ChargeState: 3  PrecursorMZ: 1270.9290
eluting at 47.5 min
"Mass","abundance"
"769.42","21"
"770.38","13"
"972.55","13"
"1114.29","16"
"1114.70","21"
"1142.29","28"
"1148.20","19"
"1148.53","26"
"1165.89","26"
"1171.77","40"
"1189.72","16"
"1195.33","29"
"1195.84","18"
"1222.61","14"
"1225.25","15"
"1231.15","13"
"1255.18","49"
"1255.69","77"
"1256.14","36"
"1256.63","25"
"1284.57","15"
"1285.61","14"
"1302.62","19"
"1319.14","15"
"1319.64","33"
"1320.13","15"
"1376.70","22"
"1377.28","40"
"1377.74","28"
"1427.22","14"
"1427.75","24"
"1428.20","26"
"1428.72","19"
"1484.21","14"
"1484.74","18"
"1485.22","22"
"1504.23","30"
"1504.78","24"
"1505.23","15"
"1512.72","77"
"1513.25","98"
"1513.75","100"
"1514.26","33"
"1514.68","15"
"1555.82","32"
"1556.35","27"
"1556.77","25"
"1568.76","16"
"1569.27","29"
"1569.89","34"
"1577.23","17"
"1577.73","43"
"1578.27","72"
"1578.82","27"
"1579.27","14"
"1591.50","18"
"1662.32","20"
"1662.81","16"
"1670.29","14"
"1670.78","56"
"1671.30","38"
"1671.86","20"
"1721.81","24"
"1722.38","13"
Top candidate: DIAATWEGNTDQPGVEIAETISDTLMDAYMKPAEK
How sure: strong
Monoisotopic mass: 3809.7652 Da
Cleavages seen: 9 of 34
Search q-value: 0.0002
Organism: Bifidobacterium longum
Measured neutral mass: 3809.765 Da
What each peak is: 1512.72 = y13, 1255.18 = y23^2+, 1577.73 = y29^2+, 1319.64 = y24^2+, 1555.82 = b15, 1376.70 = y25^2+, 1302.62 = b12, 1284.57 = b12-H2O, 1285.61 = b12-H2O iso1, 1427.22 = y26^2+, 1484.21 = y27^2+, 1670.29 = y30^2+

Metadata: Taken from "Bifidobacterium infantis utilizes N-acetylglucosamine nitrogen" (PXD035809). Organisms in this study: Bifidobacterium longum subsp. infantis and Bifidobacterium longum subsp. infantis ATCC 15697 = JCM 1222 = DSM 20088. The sample: strain: ATCC 15697 (UMA 272); material: cells; medium: modified MRS with L-cysteine 0.03% only; time: mid-exponential phase. The protease here was trypsin. Recorded on Orbitrap Fusion. Fragment tolerance: 0.5 m/z.